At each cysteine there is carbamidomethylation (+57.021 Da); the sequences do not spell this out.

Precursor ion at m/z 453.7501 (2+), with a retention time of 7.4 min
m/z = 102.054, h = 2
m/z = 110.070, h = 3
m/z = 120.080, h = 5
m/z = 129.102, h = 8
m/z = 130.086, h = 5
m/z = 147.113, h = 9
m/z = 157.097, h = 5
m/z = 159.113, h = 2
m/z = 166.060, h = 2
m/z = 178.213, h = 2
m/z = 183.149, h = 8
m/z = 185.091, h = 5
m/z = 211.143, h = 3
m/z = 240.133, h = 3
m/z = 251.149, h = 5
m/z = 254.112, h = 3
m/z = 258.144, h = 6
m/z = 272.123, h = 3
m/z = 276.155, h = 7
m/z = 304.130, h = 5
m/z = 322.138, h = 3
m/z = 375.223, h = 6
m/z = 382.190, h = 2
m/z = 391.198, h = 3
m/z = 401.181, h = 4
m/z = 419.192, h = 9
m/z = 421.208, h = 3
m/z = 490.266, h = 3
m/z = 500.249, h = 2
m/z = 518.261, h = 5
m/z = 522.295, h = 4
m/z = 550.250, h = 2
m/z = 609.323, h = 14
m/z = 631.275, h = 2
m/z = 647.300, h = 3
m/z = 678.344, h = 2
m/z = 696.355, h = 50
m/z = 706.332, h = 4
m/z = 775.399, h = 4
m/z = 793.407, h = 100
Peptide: LPSSFVEK (99%)
Intensity explained: 89%; Observed mass: 905.486 Da; Order not shown by the fragments: none
Assignments: imm E 102.054; imm F 120.080; y1-18 129.102; y1-17 130.086; y1 147.113; PS-28 internal 157.097; a2 183.149; PS internal 185.091; b2 211.143; PSS-18 internal 254.112; y2-18 258.144; PSS internal 272.123; y2 276.155; SSF-18 internal 304.130; SSF internal 322.138; y3 375.223; PSSF internal 419.192; SSFV internal 421.208; PSSFV internal 518.261; y4 522.295; y5 609.323; PSSFVE internal 647.300; y6-18 678.344; y6 696.355; y7-18 775.399; y7 793.407

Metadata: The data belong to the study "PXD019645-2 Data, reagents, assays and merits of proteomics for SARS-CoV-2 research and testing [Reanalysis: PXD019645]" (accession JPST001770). Peptides were generated by digestion with trypsin. Mass spectrometer used: Orbitrap Fusion Lumos.